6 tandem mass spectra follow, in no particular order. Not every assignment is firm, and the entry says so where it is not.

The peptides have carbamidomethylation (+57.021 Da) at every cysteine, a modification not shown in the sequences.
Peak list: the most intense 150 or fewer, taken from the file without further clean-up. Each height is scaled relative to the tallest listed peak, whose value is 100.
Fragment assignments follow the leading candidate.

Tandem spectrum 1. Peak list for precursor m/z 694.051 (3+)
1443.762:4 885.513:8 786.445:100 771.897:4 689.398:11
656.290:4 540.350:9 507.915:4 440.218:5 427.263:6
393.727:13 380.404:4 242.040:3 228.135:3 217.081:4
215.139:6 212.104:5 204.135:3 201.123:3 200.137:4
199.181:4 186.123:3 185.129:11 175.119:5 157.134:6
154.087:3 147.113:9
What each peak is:
ion	m/z
y1	175.12
y6	689.40
y7	786.45
y7^2	393.73
y8	885.51
b2	185.13
b4	427.26
b5	540.35
a2	157.13
internal NI-CO	200.14
internal LS	201.12
internal PN	212.10
internal DT	217.08
internal NI	228.14
internal PNIDTD	656.29
First choice: LANKLPNIDTDVPSNLSIR - 90%

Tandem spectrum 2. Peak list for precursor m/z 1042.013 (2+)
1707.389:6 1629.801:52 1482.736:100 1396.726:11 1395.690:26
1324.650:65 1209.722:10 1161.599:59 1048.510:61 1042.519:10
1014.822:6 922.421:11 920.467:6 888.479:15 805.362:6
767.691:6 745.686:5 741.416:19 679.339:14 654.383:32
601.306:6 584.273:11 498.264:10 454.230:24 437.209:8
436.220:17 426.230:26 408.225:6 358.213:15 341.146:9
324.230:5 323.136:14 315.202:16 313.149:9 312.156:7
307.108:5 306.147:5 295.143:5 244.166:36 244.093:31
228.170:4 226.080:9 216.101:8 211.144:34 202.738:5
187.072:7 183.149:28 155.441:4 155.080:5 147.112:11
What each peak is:
ion	m/z
y1	147.11
y2	244.17
y3	315.20
y6	654.38
y7	741.42
y8	888.48
y9	1048.51
y10	1161.60
y11	1324.65
y12	1395.69
y13	1482.74
y14	1629.80
y16^2	920.47
b2	244.09
b3	341.15
b4	454.23
b5	601.31
b8	922.42
b2-H2O	226.08
b3-H2O	323.14
b4-H2O	436.22
b4-NH3	437.21
b5-NH3	584.27
a2	216.10
a3	313.15
internal PL-CO	183.15
internal PL	211.14
internal FSA	306.15
internal PLF	358.21
First choice: ENPLFSAYICFSPELAPK - 99%

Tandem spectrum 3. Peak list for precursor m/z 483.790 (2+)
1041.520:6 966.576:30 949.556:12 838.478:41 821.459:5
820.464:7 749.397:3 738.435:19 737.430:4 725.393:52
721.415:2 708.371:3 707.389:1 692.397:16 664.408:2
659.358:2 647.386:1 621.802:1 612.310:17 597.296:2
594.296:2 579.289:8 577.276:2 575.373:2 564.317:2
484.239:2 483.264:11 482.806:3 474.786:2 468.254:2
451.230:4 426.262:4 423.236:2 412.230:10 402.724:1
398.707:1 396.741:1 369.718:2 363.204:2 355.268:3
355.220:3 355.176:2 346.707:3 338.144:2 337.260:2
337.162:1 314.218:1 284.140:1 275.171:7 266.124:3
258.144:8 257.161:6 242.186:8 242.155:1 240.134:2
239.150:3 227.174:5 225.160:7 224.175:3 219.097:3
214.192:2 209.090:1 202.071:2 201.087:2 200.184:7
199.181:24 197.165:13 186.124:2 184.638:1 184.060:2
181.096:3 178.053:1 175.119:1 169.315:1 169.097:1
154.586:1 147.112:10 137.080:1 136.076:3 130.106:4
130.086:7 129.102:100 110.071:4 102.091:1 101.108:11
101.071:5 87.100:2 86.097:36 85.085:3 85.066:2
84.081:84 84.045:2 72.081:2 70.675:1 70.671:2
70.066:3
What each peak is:
ion	m/z
y1	147.11
y2	275.17
y3	412.23
y5	612.31
y6	725.39
y6^2	363.20
y7	838.48
b2	242.19
b3	355.27
b6^2	346.71
b7	820.46
y1-H2O	129.10
y1-NH3	130.09
y2-H2O	257.16
y2-NH3	258.14
y5-H2O	594.30
y6-H2O	707.39
y6-NH3	708.37
b2-H2O	224.18
b2-NH3	225.16
b3-H2O	337.26
a1	101.11
a2	214.19
parent-H2O^2	474.79
parent	966.58
internal AHQ	337.16
internal EAH	338.14
internal IEAH	451.23
E-H2O immonium	84.05
K-NH3 immonium	84.08
L/I immonium	86.10
Q immonium	101.07
H immonium	110.07
K-NH3 immonium+i	85.09
L/I immonium+i	87.10
y1-H2O+i	130.11
First choice: KLIEAHQK - 99%

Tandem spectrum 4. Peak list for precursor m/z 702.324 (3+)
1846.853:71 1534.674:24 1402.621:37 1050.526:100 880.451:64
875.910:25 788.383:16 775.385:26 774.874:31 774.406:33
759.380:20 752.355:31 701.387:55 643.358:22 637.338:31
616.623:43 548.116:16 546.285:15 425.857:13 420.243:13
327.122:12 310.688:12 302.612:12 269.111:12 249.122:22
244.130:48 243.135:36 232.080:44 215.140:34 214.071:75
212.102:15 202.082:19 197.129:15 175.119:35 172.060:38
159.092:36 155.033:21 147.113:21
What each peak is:
ion	m/z
y1	175.12
y5	637.34
y6	752.36
y7	880.45
y12^2	774.87
y15	1846.85
First choice: GSNPSNYNDYIKDYEGLR - 90%

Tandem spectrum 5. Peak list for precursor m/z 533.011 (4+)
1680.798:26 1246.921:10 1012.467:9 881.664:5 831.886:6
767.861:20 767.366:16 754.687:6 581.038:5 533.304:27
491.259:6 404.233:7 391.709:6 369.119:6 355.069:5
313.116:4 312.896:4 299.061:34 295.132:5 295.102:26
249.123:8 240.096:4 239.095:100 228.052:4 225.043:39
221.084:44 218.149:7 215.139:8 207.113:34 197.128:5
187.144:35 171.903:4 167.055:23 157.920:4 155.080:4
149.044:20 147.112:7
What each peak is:
ion	m/z
y1	147.11
y2	218.15
y3	404.23
y4	491.26
y6^2	391.71
y8	1012.47
y12^2	767.37
y13	1680.80
y13-H2O^2	831.89
a2	207.11
y12^2+i	767.86
First choice: YATLFTYEKDDYKSWAK - 99%

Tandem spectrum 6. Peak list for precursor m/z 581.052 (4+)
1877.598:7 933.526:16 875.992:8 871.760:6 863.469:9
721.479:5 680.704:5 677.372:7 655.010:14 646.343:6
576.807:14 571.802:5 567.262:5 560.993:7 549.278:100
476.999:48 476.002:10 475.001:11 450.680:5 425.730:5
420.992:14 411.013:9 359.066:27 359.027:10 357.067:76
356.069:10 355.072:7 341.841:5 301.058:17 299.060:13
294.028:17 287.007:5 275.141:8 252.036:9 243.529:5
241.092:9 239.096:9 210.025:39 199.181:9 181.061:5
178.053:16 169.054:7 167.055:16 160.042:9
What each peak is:
ion	m/z
y5	549.28
y5^2	275.14
y6	677.37
y8	863.47
y12^2	646.34
b5-H2O	567.26
First choice: QDVQNLGFKDDVVSVKPGYGR - 60%

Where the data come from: Organism of origin: Flavobacterium johnsoniae. Peptides were produced with trypsin as the protease. Analysis was carried out on Q Exactive Plus. Multiply charged fragments may be listed at their singly charged m/z, since the data were charge-deconvoluted.